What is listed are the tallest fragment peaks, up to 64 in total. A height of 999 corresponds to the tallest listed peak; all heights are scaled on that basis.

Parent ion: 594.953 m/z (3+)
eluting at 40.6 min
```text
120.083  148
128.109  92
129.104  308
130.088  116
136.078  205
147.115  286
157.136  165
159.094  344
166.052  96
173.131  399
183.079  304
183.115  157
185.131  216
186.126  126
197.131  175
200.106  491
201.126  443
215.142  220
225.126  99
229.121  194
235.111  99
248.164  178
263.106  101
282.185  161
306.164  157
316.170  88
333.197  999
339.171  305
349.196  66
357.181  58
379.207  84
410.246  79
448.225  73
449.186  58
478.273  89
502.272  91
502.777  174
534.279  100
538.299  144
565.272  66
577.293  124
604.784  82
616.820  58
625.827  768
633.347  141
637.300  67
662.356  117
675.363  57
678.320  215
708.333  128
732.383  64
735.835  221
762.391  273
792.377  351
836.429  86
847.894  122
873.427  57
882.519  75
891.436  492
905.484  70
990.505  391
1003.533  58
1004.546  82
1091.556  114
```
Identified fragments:
120.083  immonium F
129.104  y1-H2O
130.088  y1-NH3
147.115  y1
183.079  b2-NH3
200.106  b2
248.164  y2
357.181  internal QLD
379.207  y3
565.272  b10-NH3²⁺
604.784  y10²⁺
637.300  y5
678.320  y11²⁺
708.333  y6
735.835  y12²⁺
792.377  y13²⁺
836.429  y7
847.894  y14-NH3²⁺
Sequence: AQLDFDEQKAEEMTK
Confidence: confident, 99%
Elemental formula: C75H119N19O29S; Theoretical neutral mass: 1781.8142 Da; Bonds covered: 10 of 14; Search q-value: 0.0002; Protein: Signal recognition particle protein (ffh, A0A2R8A0P3); Protein positions: 308-322; Taxon: Carnobacterium divergens; Measured neutral mass: 1781.837 Da; Residues the ladder does not order: A1-Q2, D6-Q8
Probable co-eluting peptide: VTVEEVNAAMK (2+, m/z 595.82): b2 201.126, y3 349.196, y5 534.279, y6 633.347, y7 762.391, y8 891.436, y9 990.505, y10 1091.556

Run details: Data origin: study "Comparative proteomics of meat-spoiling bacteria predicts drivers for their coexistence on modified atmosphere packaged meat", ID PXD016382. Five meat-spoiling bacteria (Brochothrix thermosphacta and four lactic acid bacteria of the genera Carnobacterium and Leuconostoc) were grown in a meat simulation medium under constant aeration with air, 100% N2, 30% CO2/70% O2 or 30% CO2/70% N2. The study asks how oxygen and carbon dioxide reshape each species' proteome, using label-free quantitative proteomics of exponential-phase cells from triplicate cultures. Sample conditions: material: bacterial cells; medium: meat simulation medium; time: exponential growth phase. The peptides result from digestion with trypsin. Acquisition: HCD on Q Exactive HF-X.